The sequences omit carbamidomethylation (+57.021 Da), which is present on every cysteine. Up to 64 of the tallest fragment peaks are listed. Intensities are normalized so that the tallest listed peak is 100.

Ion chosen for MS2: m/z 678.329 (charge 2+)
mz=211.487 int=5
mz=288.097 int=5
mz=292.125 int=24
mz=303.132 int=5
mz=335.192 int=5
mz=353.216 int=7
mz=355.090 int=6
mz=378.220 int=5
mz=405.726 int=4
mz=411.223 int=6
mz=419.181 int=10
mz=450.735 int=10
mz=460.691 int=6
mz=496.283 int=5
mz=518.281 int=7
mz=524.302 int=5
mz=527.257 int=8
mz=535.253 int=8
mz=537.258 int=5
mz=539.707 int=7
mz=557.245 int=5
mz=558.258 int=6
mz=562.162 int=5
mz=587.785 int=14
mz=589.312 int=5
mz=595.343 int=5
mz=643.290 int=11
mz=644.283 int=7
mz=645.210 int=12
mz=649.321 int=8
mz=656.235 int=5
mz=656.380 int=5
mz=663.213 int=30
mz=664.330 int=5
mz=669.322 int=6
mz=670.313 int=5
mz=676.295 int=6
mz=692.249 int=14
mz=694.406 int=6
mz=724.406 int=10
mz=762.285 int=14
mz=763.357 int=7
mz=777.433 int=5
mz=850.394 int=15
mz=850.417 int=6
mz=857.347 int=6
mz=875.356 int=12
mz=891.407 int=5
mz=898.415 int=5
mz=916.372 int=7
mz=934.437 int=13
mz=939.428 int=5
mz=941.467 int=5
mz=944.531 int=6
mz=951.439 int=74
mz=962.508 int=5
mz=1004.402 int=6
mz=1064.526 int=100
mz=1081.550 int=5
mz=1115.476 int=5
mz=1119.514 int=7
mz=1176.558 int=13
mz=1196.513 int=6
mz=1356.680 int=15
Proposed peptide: YQITSNMEELK
Match confidence: 99%
Also possible: none in contention
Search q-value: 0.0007 | Protein match: Apolipoprotein B (apobb.1, A0A8C9X489) | Protein positions: 3496-3506 | Precursor neutral mass: 1354.643 Da
Peak labels: {"292.125": "b2", "518.281": "y4", "587.785": "y10-18(2+)", "649.321": "y5", "669.322": "parent-18(2+)", "763.357": "y6", "850.394": "y7", "951.439": "y8", "1064.526": "y9"}

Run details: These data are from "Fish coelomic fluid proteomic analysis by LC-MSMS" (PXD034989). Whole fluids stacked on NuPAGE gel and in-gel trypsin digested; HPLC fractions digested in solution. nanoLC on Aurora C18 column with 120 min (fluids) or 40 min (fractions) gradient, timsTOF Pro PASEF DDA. Digest: trypsin. The spectra were recorded on timsTOF Pro.